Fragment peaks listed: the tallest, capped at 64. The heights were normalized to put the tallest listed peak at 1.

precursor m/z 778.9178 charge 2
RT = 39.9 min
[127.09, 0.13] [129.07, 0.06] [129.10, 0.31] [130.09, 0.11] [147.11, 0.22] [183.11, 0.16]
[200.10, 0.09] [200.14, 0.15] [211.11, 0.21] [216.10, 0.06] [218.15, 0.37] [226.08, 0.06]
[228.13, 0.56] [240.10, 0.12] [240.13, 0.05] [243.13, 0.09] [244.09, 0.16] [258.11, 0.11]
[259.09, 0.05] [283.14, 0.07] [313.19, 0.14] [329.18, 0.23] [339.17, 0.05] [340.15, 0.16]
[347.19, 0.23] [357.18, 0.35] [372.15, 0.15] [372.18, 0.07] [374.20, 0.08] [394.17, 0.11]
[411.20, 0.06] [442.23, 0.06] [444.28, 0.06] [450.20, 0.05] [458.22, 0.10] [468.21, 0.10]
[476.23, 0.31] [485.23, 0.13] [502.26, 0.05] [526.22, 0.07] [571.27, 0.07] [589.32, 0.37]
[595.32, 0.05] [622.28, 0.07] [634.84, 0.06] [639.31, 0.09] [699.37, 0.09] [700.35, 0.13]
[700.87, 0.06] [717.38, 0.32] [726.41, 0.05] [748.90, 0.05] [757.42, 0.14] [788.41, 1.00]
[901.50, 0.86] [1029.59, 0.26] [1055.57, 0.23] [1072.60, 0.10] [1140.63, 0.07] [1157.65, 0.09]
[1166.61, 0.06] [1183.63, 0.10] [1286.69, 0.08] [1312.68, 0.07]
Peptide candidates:
1. LNEQK[+43.0058]LAQLEEAK (confidence 0.99)
PTMs: carbamylation on K5
Chemical formula: C66H113N19O24
Intensity explained: 80%
Source protein: ATP synthase peripheral stalk subunit b, mitochondrial (ATP5PB, P24539)
Protein positions: 127-139
Species: Homo sapiens
Neutral mass: 1555.821 Da
Residues the ladder does not order: L1-N2
Assignments: {"129.10": "y1-H2O", "130.09": "y1-NH3", "147.11": "y1", "200.10": "int(AQ)", "200.14": "a2", "211.11": "b2-NH3", "216.10": "int(NE-CO)", "218.15": "y2", "226.08": "int(NE-H2O)", "228.13": "b2", "240.10": "int(EQ-H2O)", "243.13": "int(LE)", "244.09": "int(NE)", "258.11": "int(EQ)", "259.09": "int(EE)", "313.19": "int(LAQ)", "329.18": "a3", "339.17": "b3-H2O", "340.15": "b3-NH3", "347.19": "y3", "357.18": "b3", "372.15": "int(NEQ)", "372.18": "int(LEE)", "442.23": "int(AQLE)", "458.22": "y4-H2O", "468.21": "b4-NH3", "476.23": "y4", "485.23": "b4", "589.32": "y5", "639.31": "b5-NH3", "699.37": "y6-H2O", "700.35": "y6-NH3", "717.38": "y6", "788.41": "y7", "901.50": "y8", "1055.57": "y9-NH3", "1072.60": "y9", "1183.63": "y10-NH3", "1312.68": "y11-NH3"}

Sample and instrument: Taxonomy: Homo sapiens. Conditions of this sample: clinical group: histologically normal; time: adult; material: adrenal gland; extract: SDS-PAGE gel protein fractionation; method: gel fractionation, LTQ Orbitrap Velos; fraction: 21. The proteins underwent trypsin digestion. For these spectra the fragmentation method was HCD.